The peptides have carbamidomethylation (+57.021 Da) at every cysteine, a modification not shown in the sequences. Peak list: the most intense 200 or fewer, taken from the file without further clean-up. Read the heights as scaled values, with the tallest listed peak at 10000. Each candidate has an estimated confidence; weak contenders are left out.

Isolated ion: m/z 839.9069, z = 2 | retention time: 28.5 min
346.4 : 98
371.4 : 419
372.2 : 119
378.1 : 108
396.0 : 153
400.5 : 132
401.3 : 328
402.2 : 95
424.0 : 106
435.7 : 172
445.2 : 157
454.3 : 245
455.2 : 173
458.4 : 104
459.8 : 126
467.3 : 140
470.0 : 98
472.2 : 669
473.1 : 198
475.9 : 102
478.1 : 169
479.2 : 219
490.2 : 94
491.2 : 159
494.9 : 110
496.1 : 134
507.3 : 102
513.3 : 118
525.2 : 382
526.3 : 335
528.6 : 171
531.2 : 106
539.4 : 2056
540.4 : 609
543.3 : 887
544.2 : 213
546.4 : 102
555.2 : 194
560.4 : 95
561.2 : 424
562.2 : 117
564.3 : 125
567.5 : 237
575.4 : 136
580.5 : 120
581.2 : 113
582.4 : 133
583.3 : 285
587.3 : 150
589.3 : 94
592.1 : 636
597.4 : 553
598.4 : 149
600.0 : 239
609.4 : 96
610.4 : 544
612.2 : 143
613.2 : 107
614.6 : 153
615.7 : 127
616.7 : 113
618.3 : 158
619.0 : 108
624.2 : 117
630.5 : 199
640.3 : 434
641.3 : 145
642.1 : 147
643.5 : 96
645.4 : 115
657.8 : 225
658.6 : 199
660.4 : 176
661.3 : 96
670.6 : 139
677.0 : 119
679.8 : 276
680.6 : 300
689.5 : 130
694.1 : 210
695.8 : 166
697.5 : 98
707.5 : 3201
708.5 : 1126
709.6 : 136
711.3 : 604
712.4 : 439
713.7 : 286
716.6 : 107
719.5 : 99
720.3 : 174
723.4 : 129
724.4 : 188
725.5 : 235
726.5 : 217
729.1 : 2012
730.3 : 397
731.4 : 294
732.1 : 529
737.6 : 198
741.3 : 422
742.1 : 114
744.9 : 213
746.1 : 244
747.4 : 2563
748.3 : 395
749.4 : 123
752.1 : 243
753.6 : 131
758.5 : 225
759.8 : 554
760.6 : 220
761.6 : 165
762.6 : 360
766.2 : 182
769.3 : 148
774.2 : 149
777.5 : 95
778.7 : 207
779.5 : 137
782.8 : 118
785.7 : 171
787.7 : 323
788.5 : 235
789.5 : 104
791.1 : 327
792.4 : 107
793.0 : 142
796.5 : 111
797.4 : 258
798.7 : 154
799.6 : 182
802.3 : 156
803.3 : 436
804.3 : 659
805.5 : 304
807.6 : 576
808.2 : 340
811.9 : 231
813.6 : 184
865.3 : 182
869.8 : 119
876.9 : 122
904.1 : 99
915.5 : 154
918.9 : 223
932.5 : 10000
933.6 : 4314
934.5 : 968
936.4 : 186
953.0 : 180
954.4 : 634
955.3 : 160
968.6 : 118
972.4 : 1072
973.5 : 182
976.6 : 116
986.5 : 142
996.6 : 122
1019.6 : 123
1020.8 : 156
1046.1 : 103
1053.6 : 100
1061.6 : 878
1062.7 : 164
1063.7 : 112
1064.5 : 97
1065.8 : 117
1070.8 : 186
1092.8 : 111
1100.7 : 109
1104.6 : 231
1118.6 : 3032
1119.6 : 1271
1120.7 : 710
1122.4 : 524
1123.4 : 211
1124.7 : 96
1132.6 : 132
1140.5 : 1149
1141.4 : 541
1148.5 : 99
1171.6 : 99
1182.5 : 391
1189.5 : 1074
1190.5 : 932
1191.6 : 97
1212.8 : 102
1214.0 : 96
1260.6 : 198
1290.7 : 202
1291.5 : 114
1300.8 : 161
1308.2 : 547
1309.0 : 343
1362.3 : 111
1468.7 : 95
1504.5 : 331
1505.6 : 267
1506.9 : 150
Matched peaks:
- 371.4: y3
- 539.4: y5
- 610.4: y6
- 707.5: y7
- 932.5: y9
- 1061.6: y10
- 1118.6: y11
- 1189.5: y12
- 561.2: b6
- 747.4: b8
- 972.4: b10
- 1140.5: b12
- 401.3: b4-H2O
- 472.2: b5-H2O
- 543.3: b6-H2O
- 729.1: b8-H2O
- 954.4: b10-H2O
- 1290.7: b14-H2O
- 402.2: b4-H2O isotope
- 473.1: b5-H2O isotope
- 540.4: y5 isotope
- 544.2: b6-H2O isotope
- 562.2: b6 isotope
- 708.5: y7 isotope
- 730.3: b8-H2O isotope
- 748.3: b8 isotope
- 933.6: y9 isotope
- 955.3: b10-H2O isotope
- 973.5: b10 isotope
- 1062.7: y10 isotope
- 1119.6: y11 isotope
- 1141.4: b12 isotope
- 1190.5: y12 isotope
- 1291.5: b14-H2O isotope
Proposed sequence: ESSDAAGEPQPAPAPVR
ID confidence: very strong
Next best: -
Formula: C70H111N21O27 | Calculated monoisotopic mass: 1677.7958 Da | Matched intensity: 56% | Bond coverage: 8 of 16 | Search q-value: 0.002 | Protein match: Troponin I, cardiac muscle (Tnni3, P48787) | Residues: 4-20 | Protein's organism: Mus musculus | Measured neutral mass: 1677.799 Da | Termini: one end was not made by the enzyme

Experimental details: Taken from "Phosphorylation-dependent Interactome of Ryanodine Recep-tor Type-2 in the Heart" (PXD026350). Sampled organism(s): Mus musculus. The sample was digested using trypsin. Setup: LTQ Orbitrap Discovery, CID. Fragments were measured at unit resolution, so match them within 0.5 m/z.